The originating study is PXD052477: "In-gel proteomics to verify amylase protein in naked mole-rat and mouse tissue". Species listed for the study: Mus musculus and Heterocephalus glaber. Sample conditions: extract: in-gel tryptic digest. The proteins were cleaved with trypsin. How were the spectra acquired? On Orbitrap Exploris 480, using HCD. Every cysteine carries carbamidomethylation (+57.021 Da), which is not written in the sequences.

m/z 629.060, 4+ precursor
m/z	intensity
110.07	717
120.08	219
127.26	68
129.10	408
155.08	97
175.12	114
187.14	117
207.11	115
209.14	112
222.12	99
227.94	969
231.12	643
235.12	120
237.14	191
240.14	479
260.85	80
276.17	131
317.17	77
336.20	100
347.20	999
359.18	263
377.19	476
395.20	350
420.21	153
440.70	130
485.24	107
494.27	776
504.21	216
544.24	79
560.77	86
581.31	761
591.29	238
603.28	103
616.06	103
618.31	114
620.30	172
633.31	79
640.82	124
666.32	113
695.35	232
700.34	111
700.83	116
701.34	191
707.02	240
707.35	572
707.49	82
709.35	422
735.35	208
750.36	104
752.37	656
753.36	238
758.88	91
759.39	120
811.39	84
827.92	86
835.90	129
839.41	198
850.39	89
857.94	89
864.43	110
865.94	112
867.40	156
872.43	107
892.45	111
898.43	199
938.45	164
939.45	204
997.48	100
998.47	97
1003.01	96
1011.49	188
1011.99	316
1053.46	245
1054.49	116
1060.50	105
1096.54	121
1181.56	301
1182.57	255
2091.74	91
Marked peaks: 175.12 y1 +R, 276.17 y2 +T, 347.20 y3 +A, 494.27 y4 +F, 581.31 y5 +S, 695.35 y6 +N, 752.37 y7 +G, 867.40 y8 +N[+0.9840], 938.45 y9 +A, 1053.46 y10 +D, 1181.56 y11 +K, 591.29 y11^2, 640.82 y12^2 +V, 709.35 y13^2 +H, 758.88 y14^2 +V, 865.94 y16^2 +DV, 939.45 y17^2 +F, 1011.49 y19^2 +GS, 707.02 y20^3 +P, 395.20 b3 +EKH, 997.48 b9, 1096.54 b10 +V, 735.35 y7-NH3, 700.34 y13-H2O^2, 700.83 y13-NH3^2, 750.36 y14-NH3^2, 240.14 b2-H2O, 377.19 b3-H2O, 440.70 b8-H2O^2, 872.43 b16-H2O^2, 155.08 PG internal, 209.14 VH-CO internal, 235.12 HP internal, 237.14 VH internal, 336.20 VVH internal, 504.21 PGSFD internal, 110.07 imm(H), 120.08 imm(F), 701.34 y13-NH3^2 iso1, 707.35 y20^3 iso1, 1011.99 y19^2 iso1
Putative peptide: EKHPGSFDVVHVKDAN[+0.9840]GNSFATR 98%
Modified residues: deamidation on N16
Formula: C109H165N33O36
Matched intensity: 64%
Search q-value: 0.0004
Taxon: Heterocephalus glaber
Measured neutral mass: 2512.211 Da
Residues whose order the peaks leave open: E1-H3, G5-S6, D8-V9